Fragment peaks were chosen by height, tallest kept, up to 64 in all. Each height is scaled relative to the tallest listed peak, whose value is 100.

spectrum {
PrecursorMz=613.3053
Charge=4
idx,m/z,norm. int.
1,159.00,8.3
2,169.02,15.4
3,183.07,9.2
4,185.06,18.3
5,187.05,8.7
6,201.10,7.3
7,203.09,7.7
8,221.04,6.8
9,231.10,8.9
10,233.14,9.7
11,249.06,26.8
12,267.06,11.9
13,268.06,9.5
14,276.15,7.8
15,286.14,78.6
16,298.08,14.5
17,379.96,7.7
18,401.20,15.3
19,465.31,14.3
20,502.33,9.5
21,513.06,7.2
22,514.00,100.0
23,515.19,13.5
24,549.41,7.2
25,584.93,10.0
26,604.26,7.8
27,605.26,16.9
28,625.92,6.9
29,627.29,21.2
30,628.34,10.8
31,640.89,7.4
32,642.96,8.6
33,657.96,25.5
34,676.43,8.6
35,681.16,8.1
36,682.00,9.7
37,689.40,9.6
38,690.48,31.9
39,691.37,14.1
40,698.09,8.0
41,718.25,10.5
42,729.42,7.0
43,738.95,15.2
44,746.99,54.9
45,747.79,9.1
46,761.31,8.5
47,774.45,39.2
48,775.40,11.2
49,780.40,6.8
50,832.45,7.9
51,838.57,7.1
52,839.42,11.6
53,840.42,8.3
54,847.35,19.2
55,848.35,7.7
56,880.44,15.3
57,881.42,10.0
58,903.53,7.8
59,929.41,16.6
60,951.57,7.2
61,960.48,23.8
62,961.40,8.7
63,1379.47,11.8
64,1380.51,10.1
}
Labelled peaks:
y1	185.06
y2	286.14
y3	401.20
y3^2+	201.10
y4	514.00
y5	627.29
b2	187.05
b12^2+	625.92
b13	1379.47
b13^2+	690.48
b14^2+	738.95
b2-H2O	169.02
b9-H2O	847.35
a2	159.00
a8	780.40
y6 or b15^2+	774.45
y4 isotope	515.19
y5 isotope	628.34
b13 isotope	1380.51
Assignment: VSGQGLHEGHTFEPAEFIIDTR(+10.01) [0.99]
Error: +0.8 ppm | Matched intensity: 45% | Species: Homo sapiens | Residues whose order the peaks leave open: V1-S2, G3-F12, A15-F17

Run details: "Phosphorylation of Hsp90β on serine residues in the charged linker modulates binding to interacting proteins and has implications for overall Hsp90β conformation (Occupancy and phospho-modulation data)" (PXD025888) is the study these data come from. Source species: Homo sapiens. Spectra were acquired on Orbitrap Fusion. Expect fragment mass errors of up to 0.5 m/z.